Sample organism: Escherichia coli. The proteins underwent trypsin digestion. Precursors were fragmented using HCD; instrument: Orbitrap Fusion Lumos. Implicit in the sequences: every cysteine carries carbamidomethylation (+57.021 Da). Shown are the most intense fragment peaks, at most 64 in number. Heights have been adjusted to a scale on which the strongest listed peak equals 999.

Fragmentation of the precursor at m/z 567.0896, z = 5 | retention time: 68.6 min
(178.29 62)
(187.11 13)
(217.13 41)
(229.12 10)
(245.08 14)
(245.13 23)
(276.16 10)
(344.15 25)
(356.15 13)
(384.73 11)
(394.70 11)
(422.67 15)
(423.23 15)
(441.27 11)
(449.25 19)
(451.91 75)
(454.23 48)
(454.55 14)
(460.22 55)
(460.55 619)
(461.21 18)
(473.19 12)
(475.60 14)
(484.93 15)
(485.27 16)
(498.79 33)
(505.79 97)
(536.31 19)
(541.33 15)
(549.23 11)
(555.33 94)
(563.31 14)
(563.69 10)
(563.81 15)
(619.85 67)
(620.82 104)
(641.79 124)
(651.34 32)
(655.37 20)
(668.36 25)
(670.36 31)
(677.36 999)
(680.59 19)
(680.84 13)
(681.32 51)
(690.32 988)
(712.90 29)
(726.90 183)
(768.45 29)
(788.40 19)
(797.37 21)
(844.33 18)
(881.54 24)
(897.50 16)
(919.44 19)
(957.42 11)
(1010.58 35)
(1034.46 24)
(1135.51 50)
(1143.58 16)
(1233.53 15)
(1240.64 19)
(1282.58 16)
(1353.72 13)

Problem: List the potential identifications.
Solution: {"IPGIHHILEVEDVPFTDMHDIFEK": "99%"}

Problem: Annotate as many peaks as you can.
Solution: 276.16 (y2 +EK) | 423.23 (y3 +F) | 536.31 (y4 +I) | 651.34 (y5 +D) | 788.40 (y6 +H) | 394.70 (y6²⁺) | 919.44 (y7 +M) | 460.22 (y7²⁺) | 1034.46 (y8 +D) | 1135.51 (y9 +T) | 1282.58 (y10 +F) | 641.79 (y10²⁺) | 690.32 (y11²⁺ +P) | 460.55 (y11³⁺) | 797.37 (y13²⁺ +DV) | 655.37 (b6) | 768.45 (b7 +I) | 384.73 (b7²⁺) | 881.54 (b8 +L) | 441.27 (b8²⁺) | 1010.58 (b9 +E) | 505.79 (b9²⁺) | 555.33 (b10²⁺ +V) | 619.85 (b11²⁺ +E) | 1353.72 (b12 +D) | 677.36 (b12²⁺) | 451.91 (b12³⁺) | 726.90 (b13²⁺ +V) | 484.93 (b13³⁺) | 681.32 (y11-H2O²⁺) | 668.36 (b12-H2O²⁺) | 563.69 (precursor-NH3⁵⁺) | 217.13 (int(PF-CO)) | 229.12 (int(EV)) | 245.08 (int(ED)) | 245.13 (int(PF)) | 344.15 (int(VED)) | 461.21 (int(PFTD)) | 473.19 (int(EVED)) | 485.27 (b13³⁺ 13C)

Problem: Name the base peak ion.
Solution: The m/z 677.36 peak is b12²⁺, meaning the first 12 residues (IPGIHHILEVED), charge 2+.

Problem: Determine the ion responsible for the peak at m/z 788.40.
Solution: The signal at m/z 788.40 is annotated y6: the last 6 residues (HDIFEK), charge 1+.